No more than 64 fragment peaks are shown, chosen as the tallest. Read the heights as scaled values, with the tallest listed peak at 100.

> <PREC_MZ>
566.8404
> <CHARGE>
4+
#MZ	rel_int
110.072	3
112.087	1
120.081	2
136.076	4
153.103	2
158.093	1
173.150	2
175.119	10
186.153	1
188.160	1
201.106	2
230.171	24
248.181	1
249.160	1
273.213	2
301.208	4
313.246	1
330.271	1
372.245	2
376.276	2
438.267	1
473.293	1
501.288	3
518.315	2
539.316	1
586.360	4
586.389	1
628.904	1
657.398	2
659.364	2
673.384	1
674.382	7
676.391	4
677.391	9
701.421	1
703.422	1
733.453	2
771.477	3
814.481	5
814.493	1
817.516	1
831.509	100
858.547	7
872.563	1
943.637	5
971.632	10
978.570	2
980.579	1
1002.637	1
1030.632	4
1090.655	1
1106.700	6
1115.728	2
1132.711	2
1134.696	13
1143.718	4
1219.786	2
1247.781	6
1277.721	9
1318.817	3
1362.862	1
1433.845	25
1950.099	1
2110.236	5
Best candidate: [+229.1629]-AAEK[+229.1629]LYLADPMK[+229.1629]AR
Match confidence: 99%
Close rivals: -
Mods: a TMT 6/10/11-plex tag on the N-terminus, a TMT 6/10/11-plex tag on K4 and a TMT 6/10/11-plex tag on K12 | Elemental formula: C94[13C]12H177N22[15N]3O26S | Theoretical neutral mass: 2263.3331 Da | Precursor error: -0.3 ppm | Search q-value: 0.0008 | Taxon: Homo sapiens
Ion assignments: 112.09 (immonium R-NH3) | 136.08 (immonium Y) | 158.09 (y1-NH3) | 175.12 (y1) | 230.17 (intact tag) | 273.21 (a1) | 301.21 (b1) | 372.25 (b2) | 473.29 (a3) | 501.29 (b3) | 586.36 (int(PMK[+229.1629])) | 586.39 (y3-NH3) | 657.40 (int(PMK[+229.1629]A)) | 814.48 (y5-NH3) | 831.51 (y5) | 858.55 (b4) | 943.64 (a5) | 971.63 (b5) | 1106.70 (a6) | 1134.70 (b6) | 1219.79 (a7) | 1247.78 (b7) | 1318.82 (b8) | 1433.85 (b9)

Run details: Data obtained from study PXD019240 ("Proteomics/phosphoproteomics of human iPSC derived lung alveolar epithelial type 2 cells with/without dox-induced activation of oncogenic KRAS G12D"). Origin (species): Homo sapiens. Sample conditions: strain: iPSC line with NKX2-1 GFP and SFTPC tdTomato reporters; material: iPSC-derived alveolar epithelial type 2 cells; genotype: doxycycline-inducible KRAS G12D in AAVS1; extract: whole proteome; tmt mix: doxycycline vs vehicle. The protease used was trypsin. Data acquired on Q Exactive HF-X. The software merged each recognised isotope cluster into one peak at charge 1.